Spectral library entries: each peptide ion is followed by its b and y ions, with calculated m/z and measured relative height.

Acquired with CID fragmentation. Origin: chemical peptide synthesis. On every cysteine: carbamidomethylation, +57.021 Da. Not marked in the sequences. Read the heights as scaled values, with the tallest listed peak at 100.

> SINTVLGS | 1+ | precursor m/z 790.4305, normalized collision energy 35
(515.282,100) <b5>
(628.366,92) <b6>
(685.388,50) <b7>
(416.214,11) <b4>
(590.314,9) <y6>
(315.166,6) <b3>
(476.271,3) <y5>
(703.398,3) <y7>

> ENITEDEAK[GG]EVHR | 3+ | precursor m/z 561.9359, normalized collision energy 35
(664.315,100) <y10^2>
(613.792,35) <y9^2>
(720.857,13) <y11^2>
(549.270,9) <y8^2>
(312.178,3) <y2>
(391.717,2) <y5^2>
(427.236,2) <y6^2>
(491.757,2) <y7^2>
(540.289,2) <y4>
(244.093,1) <b2>
(411.246,1) <y3>
(637.281,1) <b10^2>
(777.879,1) <y12^2>

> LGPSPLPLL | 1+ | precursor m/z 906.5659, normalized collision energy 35
(565.334,100) <b6>
(775.471,73) <b8>
(552.376,61) <y5>
(342.239,44) <y3>
(355.198,15) <b4>
(662.387,11) <b7>
(793.482,11) <y8>
(452.250,9) <b5>
(639.408,9) <y6>
(736.460,4) <y7>
(268.166,3) <b3>
(455.323,3) <y4>

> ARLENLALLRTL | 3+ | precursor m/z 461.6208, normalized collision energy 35
(615.419,100) <y5>
(384.722,93) <b7^2>
(502.335,76) <y4>
(441.264,43) <b8^2>
(308.213,39) <y5^2>
(349.203,32) <b6^2>
(768.436,27) <b7>
(389.251,23) <y3>
(697.399,23) <b6>
(626.380,20) <b11^2>
(497.806,18) <b9^2>
(686.456,17) <y6>
(343.732,16) <y6^2>
(575.856,12) <b10^2>
(341.230,11) <b3>
(584.315,5) <b5>
(881.520,5) <b8>
(233.150,3) <y2>
(470.272,3) <b4>
(228.146,2) <b2>
(251.671,2) <y4^2>
(400.274,1) <y7^2>

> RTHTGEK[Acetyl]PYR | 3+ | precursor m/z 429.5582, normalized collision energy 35
(435.235,100) <y3>
(395.215,75) <b3>
(446.730,44) <y7^2>
(605.341,42) <y4>
(396.206,29) <y6^2>
(341.667,28) <b6^2>
(303.174,21) <y4^2>
(175.119,20) <y1>
(791.405,19) <y6>
(248.635,18) <b4^2>
(734.383,17) <y5>
(496.263,14) <b4>
(277.146,13) <b5^2>
(475.246,13) <b8^2>
(367.695,12) <y5^2>
(556.778,12) <b9^2>
(218.121,11) <y3^2>
(198.111,10) <b3^2>
(129.582,9) <b2^2>
(258.156,9) <b2>
(338.182,9) <y2>
(515.259,9) <y8^2>
(553.284,8) <b5>
(682.327,8) <b6>
(565.783,7) <y9^2>
(852.432,6) <b7>
(892.452,3) <y7>

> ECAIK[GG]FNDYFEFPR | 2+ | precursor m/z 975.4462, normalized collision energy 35
(1234.553,100) <y9>
(1087.484,50) <y8>
(858.414,45) <y6>
(1476.691,45) <y10>
(419.240,32) <y3>
(695.351,32) <y5>
(738.849,29) <y10^2>
(830.910,22) <y12^2>
(548.283,18) <y4>
(716.340,18) <b5>
(795.391,17) <y11^2>
(910.925,17) <y13^2>
(863.408,14) <b6>
(1531.652,13) <b11>
(1678.721,12) <b12>
(361.118,9) <b3>
(1092.478,9) <b8>
(839.864,8) <b12^2>
(1255.541,8) <b9>
(1660.812,8) <y12>
(1402.610,7) <b10>
(474.202,6) <b4>
(1589.775,5) <y11>
(272.172,3) <y2>
(487.224,3) <y7^2>
(617.780,2) <y9^2>
(766.330,2) <b11^2>
(888.390,2) <b13^2>
(1775.773,2) <b13>
(546.743,1) <b8^2>
(701.808,1) <b10^2>

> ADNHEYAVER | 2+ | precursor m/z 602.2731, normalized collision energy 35
(509.241,100) <y8^2>
(766.373,68) <y6>
(637.330,63) <y5>
(452.220,39) <y7^2>
(567.216,29) <b5>
(474.267,21) <y4>
(903.432,13) <y7>
(438.173,10) <b4>
(403.230,9) <y3>
(730.279,8) <b6>
(900.385,8) <b8>
(1029.427,8) <b9>
(304.162,6) <y2>
(801.316,6) <b7>
(175.119,3) <y1>
(1017.475,2) <y8>

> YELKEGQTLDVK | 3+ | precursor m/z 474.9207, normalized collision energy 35
(565.824,100) <y10^2>
(246.181,72) <y2>
(589.290,58) <b10^2>
(293.113,55) <b2>
(630.346,28) <y11^2>
(509.282,15) <y9^2>
(575.340,12) <y5>
(406.197,7) <b3>
(424.711,5) <b7^2>
(147.113,4) <y1>
(889.463,4) <y8>
(361.208,3) <y3>
(663.335,3) <b5>
(848.415,3) <b7>
(531.777,2) <b9^2>
(534.292,2) <b4>
(638.825,2) <b11^2>
(720.356,2) <b6>
(288.174,1) <y5^2>
(445.235,1) <y8^2>
(760.420,1) <y7>

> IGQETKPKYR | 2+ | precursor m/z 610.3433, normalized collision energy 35
(563.330,100) <y4>
(553.801,64) <y9^2>
(792.473,45) <y6>
(691.425,27) <y5>
(921.515,23) <y7>
(525.291,18) <y8^2>
(657.357,10) <b6>
(299.171,9) <b3>
(428.214,9) <b4>
(529.262,7) <b5>
(338.182,6) <y2>
(1045.568,6) <b9>
(466.277,5) <y3>
(175.119,3) <y1>
(461.261,3) <y7^2>
(882.504,2) <b8>
(396.740,1) <y6^2>
(1049.574,1) <y8>
(1106.595,1) <y9>

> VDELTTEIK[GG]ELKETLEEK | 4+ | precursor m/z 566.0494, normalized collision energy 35
(721.374,100) <y17^3>
(683.032,48) <y16^3>
(737.412,32) <y11^2>
(801.933,24) <y12^2>
(680.870,22) <y10^2>
(602.323,20) <y14^3>
(558.277,18) <b5>
(640.018,17) <y15^3>
(852.457,17) <y13^2>
(902.981,15) <y14^2>
(495.279,14) <y8^2>
(548.289,12) <b13^3>
(215.103,11) <b2>
(491.943,11) <y11^3>
(748.372,11) <y6>
(959.523,9) <y15^2>
(276.155,8) <y2>
(662.681,7) <b16^3>
(344.145,5) <b3>
(438.737,5) <y7^2>
(534.958,5) <y12^3>
(619.330,5) <y5>
(454.249,4) <y10^3>
(457.229,4) <b4>
(518.282,4) <y4>
(788.367,4) <b7>
(636.820,3) <b10^2>
(659.325,3) <b6>
(901.451,3) <b8>
(374.690,2) <y6^2>
(405.198,2) <y3>
(505.275,2) <b12^3>
(559.801,2) <y9^2>
(581.972,2) <b14^3>
(693.362,2) <b11^2>
(705.695,2) <b17^3>
(757.409,2) <b12^2>
(821.930,2) <b13^2>
(259.645,1) <y4^2>
(572.298,1) <b9^2>
(872.454,1) <b14^2>
(928.996,1) <b15^2>

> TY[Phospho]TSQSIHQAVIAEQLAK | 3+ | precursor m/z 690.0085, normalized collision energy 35
(862.471,100) <y16^2>
(772.456,27) <y7>
(659.372,25) <y6>
(599.250,24) <b10^2>
(604.343,24) <y11^2>
(811.947,22) <y15^2>
(345.085,21) <b2>
(871.525,17) <y8>
(704.401,14) <y13^2>
(942.562,13) <y9>
(660.885,12) <y12^2>
(648.785,11) <b11^2>
(446.132,10) <b3>
(563.732,9) <b9^2>
(588.335,8) <y5>
(661.223,8) <b5>
(1070.620,5) <y10>
(459.293,4) <y4>
(499.703,4) <b8^2>
(768.431,4) <y14^2>
(869.396,4) <b15^2>
(961.456,4) <b17^2>
(983.985,4) <y17^2>
(705.327,3) <b12^2>
(805.367,3) <b14^2>
(925.938,3) <b16^2>
(471.785,2) <y9^2>
(533.164,2) <b4>
(740.845,2) <b13^2>
(748.255,2) <b6>
(861.339,2) <b7>
(998.398,2) <b8>
(1207.679,2) <y11>
(1296.562,2) <b11>
(294.671,1) <y5^2>
(331.234,1) <y3>
(386.732,1) <y7^2>
(436.266,1) <y8^2>
(535.814,1) <y10^2>
(1197.494,1) <b10>

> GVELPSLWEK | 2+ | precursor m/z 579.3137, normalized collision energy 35
(759.404,100) <y6>
(399.224,31) <b4>
(872.488,24) <y7>
(286.140,19) <b3>
(501.269,18) <y8^2>
(1001.530,17) <y8>
(462.235,5) <y3>
(380.205,4) <y6^2>
(882.472,4) <b8>
(1011.515,4) <b9>
(276.155,3) <y2>
(496.277,3) <b5>
(662.351,3) <y5>
(696.393,3) <b7>

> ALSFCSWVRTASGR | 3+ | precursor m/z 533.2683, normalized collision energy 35
(707.338,100) <y12^2>
(466.757,69) <y8^2>
(590.288,46) <y10^2>
(663.822,25) <y11^2>
(510.273,17) <y9^2>
(185.128,6) <b2>
(373.717,6) <y7^2>
(324.183,4) <y6^2>
(272.160,3) <b3>
(419.229,3) <b4>
(491.257,3) <y5>
(319.172,2) <y3>
(666.292,2) <b6>
(712.343,2) <b13^2>
(390.210,1) <y4>
(604.798,1) <b10^2>
(683.832,1) <b12^2>